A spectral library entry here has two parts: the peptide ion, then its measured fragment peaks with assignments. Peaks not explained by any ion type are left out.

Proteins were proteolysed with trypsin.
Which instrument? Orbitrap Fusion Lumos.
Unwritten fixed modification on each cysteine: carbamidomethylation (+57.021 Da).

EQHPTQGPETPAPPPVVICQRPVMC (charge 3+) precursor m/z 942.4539
169.133 5 int. PV-CO
179.048 3 y1
195.112 3 int. PP
197.128 6 int. PV
294.180 3 int. PPV
296.196 4 int. PVV
310.088 3 y2
377.157 4 b3-H2O
391.234 4 int. PPPV
393.248 5 int. PPVV
395.166 10 b3
490.302 3 int. PPPVV
506.212 3 y4
575.250 4 b5-H2O
593.269 3 b5
610.286 3 int. PTQGPE
662.309 3 y5
703.316 6 b6-H2O
721.326 5 b6
760.335 6 b7-H2O
778.348 8 b7
790.366 7 y6
950.399 19 y7
986.428 3 b9-H2O
1004.443 4 b9
1063.486 31 y8
1077.497 5 a10
1087.488 9 b10-H2O
1105.487 4 b10
1162.555 29 y9
1184.529 2 b11-H2O
1245.592 9 a12
1255.568 6 b12-H2O
1261.634 7 y10
1273.586 12 b12
1358.676 70 y11
1438.688 2 y12-NH3
1455.733 100 y12
1552.785 41 y13
Estimated confidence: firm

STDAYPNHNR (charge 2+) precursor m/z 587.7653
136.076 5 immonium Y
161.091 4 a2
171.076 5 b2-H2O
175.119 7 y1
187.071 2 int. DA
189.087 5 b2
286.104 11 b3-H2O
289.160 2 y2
304.114 22 b3
349.162 2 int. PNH
357.140 2 b4-H2O
375.151 14 b4
392.177 2 y6-NH3^2
400.694 4 y6^2
426.221 4 y3
523.236 2 y4-NH3
540.263 5 y4
620.291 9 y5-NH3
637.315 100 y5
800.379 15 y6
871.415 11 y7
969.410 4 y8-NH3
986.445 18 y8
Estimated confidence: firm

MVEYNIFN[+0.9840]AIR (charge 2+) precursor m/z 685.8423
136.076 13 immonium Y
175.119 16 y1
200.140 4 int. NI-CO
201.123 7 int. VE-CO
203.121 78 a2
228.134 3 int. NI
229.119 6 int. VE
231.116 27 b2
265.119 6 int. EY-CO
271.176 2 y2-NH3
275.103 4 int. EY-H2O
278.114 6 int. YN
288.204 5 y2
293.113 3 int. EY
334.142 3 int. FN[+0.9840]A
342.214 3 y3-NH3
359.240 29 y3
360.159 13 b3
389.146 8 int. EYN-H2O
407.157 6 int. EYN
447.227 2 int. IFN[+0.9840]A
457.238 2 y4-NH3
474.266 12 y4
604.307 3 y5-NH3
621.338 45 y5
734.421 26 y6
831.435 7 y7-NH3
848.464 47 y7
994.499 5 y8-NH3
1011.527 63 y8
1122.560 11 y9-H2O
1123.551 11 y9-NH3
1140.569 100 y9
1239.638 11 y10
Estimated confidence: firm